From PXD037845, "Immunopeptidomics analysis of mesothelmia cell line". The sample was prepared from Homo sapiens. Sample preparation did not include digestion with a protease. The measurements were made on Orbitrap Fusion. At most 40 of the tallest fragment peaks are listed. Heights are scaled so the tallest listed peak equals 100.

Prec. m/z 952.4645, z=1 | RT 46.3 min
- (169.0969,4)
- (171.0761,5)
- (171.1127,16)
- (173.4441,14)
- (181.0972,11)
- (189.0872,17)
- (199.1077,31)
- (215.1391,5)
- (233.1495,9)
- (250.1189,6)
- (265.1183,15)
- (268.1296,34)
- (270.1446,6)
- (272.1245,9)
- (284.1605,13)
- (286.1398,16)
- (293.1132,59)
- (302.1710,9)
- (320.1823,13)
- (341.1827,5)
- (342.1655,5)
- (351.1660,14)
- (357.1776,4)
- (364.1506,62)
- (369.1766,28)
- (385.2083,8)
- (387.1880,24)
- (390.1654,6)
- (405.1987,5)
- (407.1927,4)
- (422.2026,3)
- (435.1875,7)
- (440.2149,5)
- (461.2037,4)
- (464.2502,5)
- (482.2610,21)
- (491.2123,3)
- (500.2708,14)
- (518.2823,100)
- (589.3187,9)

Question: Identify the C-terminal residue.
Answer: Leucine or isoleucine, i.e. L/I.

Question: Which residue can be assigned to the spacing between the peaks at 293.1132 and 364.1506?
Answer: The gap equals 71.0374 and corresponds to alanine (A), which has a residue mass of 71.0371.

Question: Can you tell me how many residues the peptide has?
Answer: 9 amino acid residues.

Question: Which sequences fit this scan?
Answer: YEAAPTSTL
Probability: 99%

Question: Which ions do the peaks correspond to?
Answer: 169.0969 int AP, 171.0761 int TS-H2O, 171.1127 int PT-CO, 181.0972 int PT-H2O, 189.0872 int TS, 199.1077 int PT, 215.1391 y2-H2O, 233.1495 y2, 265.1183 a2, 268.1296 int PTS-H2O, 270.1446 int APT, 272.1245 int EAA, 286.1398 int PTS, 293.1132 b2, 302.1710 y3-H2O, 320.1823 y3, 341.1827 int AAPT, 357.1776 int APTS, 364.1506 b3, 369.1766 int EAAP, 387.1880 int PTST, 407.1927 a4, 435.1875 b4, 500.2708 y5-H2O, 518.2823 y5, 589.3187 y6

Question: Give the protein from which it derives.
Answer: Serine/threonine-protein kinase VRK3 (VRK3, Q8IV63), residues 181 to 189.

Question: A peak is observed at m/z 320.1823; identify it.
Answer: The annotation at m/z 320.1823 is y3, which stands for the last 3 residues (STL), charge 1+.